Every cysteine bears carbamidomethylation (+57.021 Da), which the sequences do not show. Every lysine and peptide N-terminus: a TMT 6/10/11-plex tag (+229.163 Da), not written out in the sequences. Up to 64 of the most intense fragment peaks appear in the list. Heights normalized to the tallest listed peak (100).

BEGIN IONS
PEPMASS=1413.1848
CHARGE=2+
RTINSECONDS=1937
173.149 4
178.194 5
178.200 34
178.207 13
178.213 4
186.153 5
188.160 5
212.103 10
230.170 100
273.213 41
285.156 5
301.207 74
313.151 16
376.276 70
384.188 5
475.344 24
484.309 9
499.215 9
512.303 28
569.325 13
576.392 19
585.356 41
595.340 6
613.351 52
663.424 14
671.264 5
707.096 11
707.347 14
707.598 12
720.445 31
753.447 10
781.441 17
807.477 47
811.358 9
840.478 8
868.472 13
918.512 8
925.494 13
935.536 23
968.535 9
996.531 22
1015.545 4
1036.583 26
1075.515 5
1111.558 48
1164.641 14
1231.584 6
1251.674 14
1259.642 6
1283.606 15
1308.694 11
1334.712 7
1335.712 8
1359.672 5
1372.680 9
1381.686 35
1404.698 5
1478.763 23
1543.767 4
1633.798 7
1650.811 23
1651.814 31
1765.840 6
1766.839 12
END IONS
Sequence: APNTPASGAN[Deamidated]GDGSM[Oxidation]SQTQSGSTVK (high)
Chemical formula: C108[13C]8H191N31[15N]2O46S; Monoisotopic mass: 2824.3551 Da; Explained intensity: 83%; Bond coverage: 19 of 24; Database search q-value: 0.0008; From protein: Protease 1 (P15636); Observed mass: 2824.355 Da
Interpreted peaks:
  376.28 y(1)
  475.34 y(2)
  576.39 y(3)
  663.42 y(4)
  720.45 y(5)
  807.48 y(6)
  935.54 y(7)
  1036.58 y(8)
  1164.64 y(9)
  1251.67 y(10)
  301.21 b(1)
  512.30 b(3)
  613.35 b(4)
  781.44 b(6)
  868.47 b(7)
  925.49 b(8)
  996.53 b(9)
  1111.56 b(10)
  1283.61 b(12)
  918.51 y(7)-NH3
  1334.71 y(11)-CH4SO
  1381.69 y(11)-NH3
  1478.76 y(13)-CH4SO
  1650.81 y(15)-CH4SO
  1765.84 y(16)-CH4SO
  595.34 b(4)-H2O
  273.21 a(1)
  484.31 a(3)
  585.36 a(4)
  753.45 a(6)
  840.48 a(7)
  968.54 a(9)
  212.10 internal PN
  313.15 internal PNT
  384.19 internal NTPA
  499.22 internal PASGAN[Deamidated]
  230.17 cleaved tag
  1335.71 y(11)-CH4SO iso1
  1651.81 y(15)-CH4SO iso1
  1766.84 y(16)-CH4SO iso1

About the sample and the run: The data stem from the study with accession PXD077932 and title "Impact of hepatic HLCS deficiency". This sample is of Mus musculus origin. Recorded for this sample: run type: fraction series; material: liver; genotype: Hlcs floxed; time: 24 h fasted; tmt mix: eGFP-injected control and iCre-injected Hlcs liver knockout; fraction: 18. The sample was digested using trypsin. Instrument = Orbitrap Fusion Lumos; fragmentation = HCD.